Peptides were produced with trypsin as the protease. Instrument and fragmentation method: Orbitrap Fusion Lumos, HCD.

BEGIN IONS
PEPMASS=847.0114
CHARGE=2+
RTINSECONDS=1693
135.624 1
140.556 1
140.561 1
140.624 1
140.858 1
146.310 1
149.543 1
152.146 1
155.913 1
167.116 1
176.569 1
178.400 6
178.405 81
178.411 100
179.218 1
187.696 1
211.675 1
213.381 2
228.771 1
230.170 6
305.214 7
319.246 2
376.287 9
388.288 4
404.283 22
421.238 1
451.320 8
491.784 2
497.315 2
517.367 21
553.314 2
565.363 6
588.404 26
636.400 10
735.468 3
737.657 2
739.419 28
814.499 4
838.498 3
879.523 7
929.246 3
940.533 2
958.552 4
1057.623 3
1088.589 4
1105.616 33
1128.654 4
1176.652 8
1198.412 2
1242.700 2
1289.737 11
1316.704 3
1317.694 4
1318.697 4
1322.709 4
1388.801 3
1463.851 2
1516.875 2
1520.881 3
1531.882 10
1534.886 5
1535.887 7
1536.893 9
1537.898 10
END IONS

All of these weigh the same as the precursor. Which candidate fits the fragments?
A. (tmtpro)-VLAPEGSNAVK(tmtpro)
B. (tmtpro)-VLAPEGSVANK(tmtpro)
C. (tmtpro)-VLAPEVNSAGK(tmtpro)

Answer: B
Counting the matched b and y ions gives 13 for A, 17 for B and 11 for C.

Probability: 99%
Matched peaks: 305.214 -> cleaved tag; 376.287 -> a1; 404.283 -> b1; 451.320 -> y1; 517.367 -> b2; 553.314 -> y8 2+; 565.363 -> y2; 588.404 -> b3; 636.400 -> y3; 735.468 -> y4; 814.499 -> b5; 838.498 -> parent-NH3 2+; 879.523 -> y6; 958.552 -> b7; 1057.623 -> b8; 1088.589 -> y8-NH3; 1105.616 -> y8; 1128.654 -> b9; 1176.652 -> y9; 1242.700 -> b10; 1289.737 -> y10